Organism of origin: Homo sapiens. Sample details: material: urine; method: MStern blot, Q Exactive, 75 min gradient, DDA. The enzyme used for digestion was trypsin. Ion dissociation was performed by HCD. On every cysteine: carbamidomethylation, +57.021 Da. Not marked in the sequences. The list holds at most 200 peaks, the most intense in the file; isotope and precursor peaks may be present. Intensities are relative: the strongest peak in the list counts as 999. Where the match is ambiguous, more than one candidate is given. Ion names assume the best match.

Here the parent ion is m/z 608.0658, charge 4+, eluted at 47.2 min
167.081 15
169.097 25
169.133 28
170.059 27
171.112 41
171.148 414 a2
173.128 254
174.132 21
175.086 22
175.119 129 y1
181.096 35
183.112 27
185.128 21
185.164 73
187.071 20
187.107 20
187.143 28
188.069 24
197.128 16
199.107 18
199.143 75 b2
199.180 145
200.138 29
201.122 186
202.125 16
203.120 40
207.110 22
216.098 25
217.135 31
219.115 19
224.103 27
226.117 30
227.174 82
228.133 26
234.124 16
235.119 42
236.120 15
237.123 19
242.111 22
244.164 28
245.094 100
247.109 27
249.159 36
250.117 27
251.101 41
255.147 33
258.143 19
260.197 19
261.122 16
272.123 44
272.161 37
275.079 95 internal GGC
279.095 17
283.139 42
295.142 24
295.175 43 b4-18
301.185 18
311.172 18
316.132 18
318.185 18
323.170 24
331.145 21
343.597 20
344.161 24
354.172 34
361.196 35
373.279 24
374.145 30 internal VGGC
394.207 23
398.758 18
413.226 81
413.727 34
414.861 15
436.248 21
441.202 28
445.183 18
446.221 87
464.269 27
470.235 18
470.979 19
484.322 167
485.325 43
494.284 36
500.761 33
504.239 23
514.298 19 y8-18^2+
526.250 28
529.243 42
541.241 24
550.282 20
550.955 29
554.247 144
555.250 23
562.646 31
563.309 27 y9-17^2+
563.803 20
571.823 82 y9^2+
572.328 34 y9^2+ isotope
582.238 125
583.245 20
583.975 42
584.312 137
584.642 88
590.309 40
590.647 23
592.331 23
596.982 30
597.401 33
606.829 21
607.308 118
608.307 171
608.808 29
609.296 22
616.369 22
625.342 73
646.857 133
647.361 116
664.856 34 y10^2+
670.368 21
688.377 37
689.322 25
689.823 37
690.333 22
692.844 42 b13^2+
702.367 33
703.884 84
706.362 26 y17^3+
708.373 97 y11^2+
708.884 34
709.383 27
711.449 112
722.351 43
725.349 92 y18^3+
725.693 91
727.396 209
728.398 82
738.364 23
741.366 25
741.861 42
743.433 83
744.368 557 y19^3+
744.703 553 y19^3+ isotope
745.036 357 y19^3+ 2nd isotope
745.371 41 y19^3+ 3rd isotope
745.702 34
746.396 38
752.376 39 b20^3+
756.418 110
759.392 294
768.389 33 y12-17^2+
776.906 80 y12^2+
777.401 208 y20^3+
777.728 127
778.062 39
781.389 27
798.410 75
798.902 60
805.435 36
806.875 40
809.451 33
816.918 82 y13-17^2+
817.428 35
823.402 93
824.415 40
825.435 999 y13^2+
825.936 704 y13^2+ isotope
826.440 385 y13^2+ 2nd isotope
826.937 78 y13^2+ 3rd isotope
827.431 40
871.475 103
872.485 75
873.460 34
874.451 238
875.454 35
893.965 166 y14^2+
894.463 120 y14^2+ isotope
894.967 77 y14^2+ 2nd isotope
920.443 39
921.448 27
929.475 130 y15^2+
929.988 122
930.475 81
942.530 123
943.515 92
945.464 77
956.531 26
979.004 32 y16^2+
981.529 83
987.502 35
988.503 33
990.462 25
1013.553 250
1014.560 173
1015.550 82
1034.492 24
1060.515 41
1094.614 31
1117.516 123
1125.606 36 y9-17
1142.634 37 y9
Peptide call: VVGGCVAHPHSWPWQVSLRTR
Assignment confidence: secure, 99%
Modified residues: only the fixed ones; Molecular formula: C109H165N35O27S; Calculated mass: 2428.2335 Da; Cleavages seen: 14 of 20; Measured neutral mass: 2428.234 Da